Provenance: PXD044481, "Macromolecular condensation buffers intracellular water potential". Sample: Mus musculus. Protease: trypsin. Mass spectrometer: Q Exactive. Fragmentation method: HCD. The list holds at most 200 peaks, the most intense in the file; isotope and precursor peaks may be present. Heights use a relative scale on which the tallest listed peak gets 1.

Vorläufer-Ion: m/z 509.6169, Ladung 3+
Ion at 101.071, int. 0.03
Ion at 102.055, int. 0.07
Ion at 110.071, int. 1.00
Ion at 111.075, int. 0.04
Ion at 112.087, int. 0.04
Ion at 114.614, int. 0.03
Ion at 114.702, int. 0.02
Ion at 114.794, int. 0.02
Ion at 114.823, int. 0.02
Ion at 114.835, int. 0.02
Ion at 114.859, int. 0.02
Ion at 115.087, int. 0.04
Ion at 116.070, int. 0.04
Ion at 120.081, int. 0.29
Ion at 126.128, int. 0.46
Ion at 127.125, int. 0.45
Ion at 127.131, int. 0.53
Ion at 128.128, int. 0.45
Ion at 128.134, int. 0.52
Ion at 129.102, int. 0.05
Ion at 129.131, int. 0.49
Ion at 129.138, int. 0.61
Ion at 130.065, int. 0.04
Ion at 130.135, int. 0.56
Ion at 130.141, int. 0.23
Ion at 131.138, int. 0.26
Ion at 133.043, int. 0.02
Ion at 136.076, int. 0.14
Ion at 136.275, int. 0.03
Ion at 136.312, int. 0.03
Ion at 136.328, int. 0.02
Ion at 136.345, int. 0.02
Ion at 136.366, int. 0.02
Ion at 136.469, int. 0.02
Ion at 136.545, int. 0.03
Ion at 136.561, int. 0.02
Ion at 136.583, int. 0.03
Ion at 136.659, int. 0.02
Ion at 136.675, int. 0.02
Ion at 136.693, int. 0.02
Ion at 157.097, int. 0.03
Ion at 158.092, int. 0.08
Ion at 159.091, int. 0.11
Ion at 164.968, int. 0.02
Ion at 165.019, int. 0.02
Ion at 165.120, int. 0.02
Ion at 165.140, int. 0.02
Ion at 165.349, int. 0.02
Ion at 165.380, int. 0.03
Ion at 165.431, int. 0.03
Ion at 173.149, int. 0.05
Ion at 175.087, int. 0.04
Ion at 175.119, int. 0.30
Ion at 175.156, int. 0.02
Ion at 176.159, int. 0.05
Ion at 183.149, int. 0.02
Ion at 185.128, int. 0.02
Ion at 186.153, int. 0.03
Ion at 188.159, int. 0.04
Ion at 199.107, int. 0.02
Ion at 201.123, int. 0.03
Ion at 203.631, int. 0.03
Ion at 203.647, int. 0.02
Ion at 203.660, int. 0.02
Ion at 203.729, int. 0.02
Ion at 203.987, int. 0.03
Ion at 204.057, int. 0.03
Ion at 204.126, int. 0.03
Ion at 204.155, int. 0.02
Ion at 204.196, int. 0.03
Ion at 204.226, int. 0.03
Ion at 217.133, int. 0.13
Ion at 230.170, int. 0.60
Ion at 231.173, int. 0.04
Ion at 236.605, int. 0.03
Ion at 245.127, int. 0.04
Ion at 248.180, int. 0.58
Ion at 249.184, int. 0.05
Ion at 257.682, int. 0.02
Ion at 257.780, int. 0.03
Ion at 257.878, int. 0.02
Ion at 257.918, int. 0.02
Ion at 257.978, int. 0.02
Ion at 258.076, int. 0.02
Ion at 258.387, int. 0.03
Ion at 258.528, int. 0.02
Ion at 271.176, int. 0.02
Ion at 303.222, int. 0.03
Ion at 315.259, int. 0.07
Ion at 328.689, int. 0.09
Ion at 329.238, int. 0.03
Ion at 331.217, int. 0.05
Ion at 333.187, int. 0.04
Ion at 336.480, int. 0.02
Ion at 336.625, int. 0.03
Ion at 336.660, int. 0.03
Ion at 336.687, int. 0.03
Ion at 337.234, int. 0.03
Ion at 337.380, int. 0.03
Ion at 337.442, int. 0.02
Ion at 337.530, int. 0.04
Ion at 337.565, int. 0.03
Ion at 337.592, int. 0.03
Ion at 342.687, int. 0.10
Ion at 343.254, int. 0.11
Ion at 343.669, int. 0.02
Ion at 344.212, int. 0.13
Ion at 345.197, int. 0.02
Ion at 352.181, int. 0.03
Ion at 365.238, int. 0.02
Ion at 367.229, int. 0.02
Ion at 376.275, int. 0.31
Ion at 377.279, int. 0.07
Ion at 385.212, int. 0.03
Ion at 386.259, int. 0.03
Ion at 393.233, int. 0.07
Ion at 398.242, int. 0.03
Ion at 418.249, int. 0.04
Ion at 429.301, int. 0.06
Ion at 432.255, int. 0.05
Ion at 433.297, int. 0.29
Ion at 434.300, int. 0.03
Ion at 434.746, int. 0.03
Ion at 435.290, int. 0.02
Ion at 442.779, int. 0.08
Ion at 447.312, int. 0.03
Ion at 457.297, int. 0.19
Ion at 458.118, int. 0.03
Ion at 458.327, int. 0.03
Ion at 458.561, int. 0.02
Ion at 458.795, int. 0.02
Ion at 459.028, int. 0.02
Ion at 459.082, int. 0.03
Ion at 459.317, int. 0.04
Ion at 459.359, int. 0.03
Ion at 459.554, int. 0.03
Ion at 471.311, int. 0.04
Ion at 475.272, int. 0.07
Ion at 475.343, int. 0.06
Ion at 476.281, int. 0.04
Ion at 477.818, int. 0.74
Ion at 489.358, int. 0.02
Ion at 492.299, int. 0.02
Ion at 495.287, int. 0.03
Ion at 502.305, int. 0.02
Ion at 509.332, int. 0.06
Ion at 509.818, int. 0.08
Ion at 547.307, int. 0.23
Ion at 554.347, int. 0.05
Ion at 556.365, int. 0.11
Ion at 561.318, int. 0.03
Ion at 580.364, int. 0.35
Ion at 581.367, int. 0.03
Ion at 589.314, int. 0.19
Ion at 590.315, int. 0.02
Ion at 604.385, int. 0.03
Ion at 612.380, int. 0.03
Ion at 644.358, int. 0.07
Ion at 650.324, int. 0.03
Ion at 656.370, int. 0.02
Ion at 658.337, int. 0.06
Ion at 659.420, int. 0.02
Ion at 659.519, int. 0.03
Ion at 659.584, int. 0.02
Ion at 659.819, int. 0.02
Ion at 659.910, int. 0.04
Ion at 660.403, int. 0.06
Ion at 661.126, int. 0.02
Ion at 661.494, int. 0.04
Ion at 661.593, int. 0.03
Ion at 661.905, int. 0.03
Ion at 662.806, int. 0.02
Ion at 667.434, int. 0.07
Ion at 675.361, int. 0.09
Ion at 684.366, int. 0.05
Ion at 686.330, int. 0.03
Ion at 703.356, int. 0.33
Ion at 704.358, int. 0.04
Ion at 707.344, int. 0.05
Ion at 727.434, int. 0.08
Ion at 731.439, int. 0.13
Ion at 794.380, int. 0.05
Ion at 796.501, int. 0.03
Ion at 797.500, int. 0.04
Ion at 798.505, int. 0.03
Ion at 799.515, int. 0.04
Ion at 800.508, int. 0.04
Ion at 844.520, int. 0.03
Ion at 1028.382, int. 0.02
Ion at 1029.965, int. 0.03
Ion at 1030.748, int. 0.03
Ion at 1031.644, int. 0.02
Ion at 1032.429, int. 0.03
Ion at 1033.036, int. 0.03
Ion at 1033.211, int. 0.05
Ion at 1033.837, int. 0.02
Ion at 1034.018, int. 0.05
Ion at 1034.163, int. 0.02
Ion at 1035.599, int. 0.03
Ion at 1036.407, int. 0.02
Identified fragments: 376.275: y1 | 433.297: y2 | 580.364: y3 | 727.434: y4 | 331.217: b1 | 418.249: b2 | 475.272: b3 | 589.314: b4 | 703.356: b5 | 686.330: b5-NH3 | 303.222: a1 | 561.318: a4 | 675.361: a5 | 120.081: immonium F | 230.170: tag ion | 126.128: reporter ion | 127.125: reporter ion | 127.131: reporter ion | 128.128: reporter ion | 128.134: reporter ion | 129.131: reporter ion | 129.138: reporter ion | 130.135: reporter ion | 130.141: reporter ion | 131.138: reporter ion | 231.173: tag ion 13C | 377.279: y1 13C | 434.300: y2 13C | 581.367: y3 13C | 590.315: b4 13C | 704.358: b5 13C
Candidates, best first:
1) [+229.1629]-TSGNNPFFGK[+229.1629] 99%
Molecular formula: C64[13C]8H109N15[15N]2O19 | Calculated mass: 1525.8295 Da | Matched intensity: 45% | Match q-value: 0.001 | Protein match: Protein DOP1B (Dop1b, Q3UHQ6) | Protein positions: 838-847 | Precursor neutral mass: 1525.829 Da
Probably mixed in: [+229.1629]-YPGHLAAITLSR (3+, m/z 509.97): 175.119: y1 | 476.281: y4 | 547.307: b3 | 660.403: y6 | 684.366: b4 | 731.439: y7 | 844.520: y8